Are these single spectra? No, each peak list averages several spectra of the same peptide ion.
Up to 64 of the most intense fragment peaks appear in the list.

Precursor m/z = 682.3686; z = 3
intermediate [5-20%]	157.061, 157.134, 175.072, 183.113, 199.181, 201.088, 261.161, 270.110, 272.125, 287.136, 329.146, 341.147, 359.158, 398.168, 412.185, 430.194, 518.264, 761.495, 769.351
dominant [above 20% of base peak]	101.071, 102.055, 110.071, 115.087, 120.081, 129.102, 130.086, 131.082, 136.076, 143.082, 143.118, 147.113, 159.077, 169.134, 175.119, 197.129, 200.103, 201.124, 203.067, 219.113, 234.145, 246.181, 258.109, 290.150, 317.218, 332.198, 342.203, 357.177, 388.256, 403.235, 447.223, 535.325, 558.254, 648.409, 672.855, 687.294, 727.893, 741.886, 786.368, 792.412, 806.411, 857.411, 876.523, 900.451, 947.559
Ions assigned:
- y1 +K, 147.113
- y2 +V, 246.181
- y3 +A, 317.218
- y4 +A, 388.256
- y5 +F, 535.325
- y6 +I, 648.409
- y7 +I, 761.495
- y8 +D, 876.523
- y9 +A, 947.559
- b2 +AA, 143.082
- b3 +E, 272.125
- b4 +S, 359.158
- b5 +A, 430.194
- b6 +Q, 558.254
- b7 +E, 687.294
- b8 +V, 786.368
- b9 +A, 857.411
- y1-H2O, 129.102
- y1-NH3, 130.086
- b4-H2O, 341.147
- b5-H2O, 412.185
- a2, 115.087
- internal-SA-CO, 131.082
- internal-SA, 159.077
- internal-AQ, 200.103
- internal-AE, 201.088
- internal-FA, 219.113
- internal-QE, 258.109
- internal-IF, 261.161
- internal-SAQ, 287.136
- internal-FAA, 290.150
- internal-AQE, 329.146
- internal-IFA, 332.198
- internal-DII, 342.203
- internal-QEV, 357.177
- internal-IFAA, 403.235
- Q immonium, 101.071
- E immonium, 102.055
- F immonium, 120.081
Assignment: AAESAQEVAQIADIIFAAVK
Conf.: firm, 99%
Chemical formula: C91H149N23O30
Calculated mass: 2044.0841 Da
Share of listed intensity explained: 66%
Taxon: Escherichia coli
Order not fixed by the main ion series: Q10-I11

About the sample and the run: Source organism: Escherichia coli. Which fragmentation method? HCD.